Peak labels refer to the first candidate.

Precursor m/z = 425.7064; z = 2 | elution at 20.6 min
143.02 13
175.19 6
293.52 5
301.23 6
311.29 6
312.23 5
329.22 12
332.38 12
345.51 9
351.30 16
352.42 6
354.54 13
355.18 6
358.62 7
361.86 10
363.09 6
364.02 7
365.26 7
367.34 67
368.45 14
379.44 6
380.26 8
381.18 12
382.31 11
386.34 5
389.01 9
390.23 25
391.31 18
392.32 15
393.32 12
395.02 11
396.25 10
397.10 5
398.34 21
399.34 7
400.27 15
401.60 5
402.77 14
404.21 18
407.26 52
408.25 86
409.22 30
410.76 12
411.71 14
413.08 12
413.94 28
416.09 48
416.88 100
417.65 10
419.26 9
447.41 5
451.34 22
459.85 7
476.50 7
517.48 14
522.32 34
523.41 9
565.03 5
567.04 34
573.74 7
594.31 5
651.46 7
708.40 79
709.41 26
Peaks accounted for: 175.19: y1 | 451.34: y3 | 522.32: y4 | 651.46: y5 | 708.40: y6 | 390.23: y7(2+) | 143.02: b2 | 329.22: b4 | 400.27: b5 | 311.29: b4-H2O | 301.23: a4 | 416.88: p-H2O(2+) | 523.41: y4+i | 709.41: y6+i
Plausible peptides: {"AAGEAFER": "confident, 99%"}
Modified residues: none | Formula: C36H55N11O13 | Backbone bonds with an ion: 6 of 7 | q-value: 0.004 | Residues the ladder does not order: F6-E7

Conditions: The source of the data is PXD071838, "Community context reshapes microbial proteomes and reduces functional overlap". enzyme=trypsin. Ion dissociation was performed by CID. Fragment masses are of low resolution, good to about 0.5 m/z.